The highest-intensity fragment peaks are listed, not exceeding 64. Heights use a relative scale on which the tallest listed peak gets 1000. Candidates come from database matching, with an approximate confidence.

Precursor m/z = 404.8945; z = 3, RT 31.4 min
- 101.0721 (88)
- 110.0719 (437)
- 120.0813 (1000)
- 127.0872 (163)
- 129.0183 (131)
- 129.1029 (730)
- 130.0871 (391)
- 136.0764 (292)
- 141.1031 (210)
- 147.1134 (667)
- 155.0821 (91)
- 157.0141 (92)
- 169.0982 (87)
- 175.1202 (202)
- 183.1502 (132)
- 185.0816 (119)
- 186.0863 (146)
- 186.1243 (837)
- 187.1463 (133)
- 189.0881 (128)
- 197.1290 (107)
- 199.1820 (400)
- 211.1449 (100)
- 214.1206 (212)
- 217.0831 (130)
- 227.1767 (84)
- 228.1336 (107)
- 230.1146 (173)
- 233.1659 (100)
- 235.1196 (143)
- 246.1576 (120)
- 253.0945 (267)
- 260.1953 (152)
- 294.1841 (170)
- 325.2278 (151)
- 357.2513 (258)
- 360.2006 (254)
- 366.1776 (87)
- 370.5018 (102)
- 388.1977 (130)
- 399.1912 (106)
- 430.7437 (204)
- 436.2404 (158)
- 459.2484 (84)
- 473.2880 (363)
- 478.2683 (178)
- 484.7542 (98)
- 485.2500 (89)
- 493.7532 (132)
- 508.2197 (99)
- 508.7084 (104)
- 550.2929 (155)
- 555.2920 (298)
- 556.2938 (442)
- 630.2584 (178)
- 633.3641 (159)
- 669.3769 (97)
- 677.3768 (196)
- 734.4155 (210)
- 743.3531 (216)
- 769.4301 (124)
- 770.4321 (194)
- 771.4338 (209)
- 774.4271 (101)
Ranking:
1. IIDHTFEPLK (confidence 0.99)
Modified residues: none; Theoretical neutral mass: 1211.6550 Da; Share of listed intensity explained: 37%; Bonds covered: 8 of 9; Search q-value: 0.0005; Organism: Saccharomyces cerevisiae; Observed mass: 1211.662 Da
What each peak is: H immonium at 110.0719 | F immonium at 120.0813 | y1-H2O at 129.1029 | y1-NH3 at 130.0871 | y1 at 147.1134 | a2 at 199.1820 | b2 at 227.1767 | y2 at 260.1953 | y3 at 357.2513 | internal-IDH at 366.1776 | y7++ at 436.2404 | y8++ at 493.7532 | y9++ at 550.2929 | y5 at 633.3641 | y6 at 734.4155
Probable second peptide in the scan: TKLPPGFINAR (3+, m/z 405.24): y1 at 175.1202 | y2 at 246.1576 | y3 at 360.2006 | y4 at 473.2880 | y6 at 677.3768 | y7 at 774.4271

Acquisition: Species of origin: Saccharomyces cerevisiae. The sample: material: mitochondria; genotype: fmp40 deletion; method: Orbitrap Exploris 480, DDA positive mode. Proteolysis was carried out with trypsin. The peptide ions were fragmented by HCD.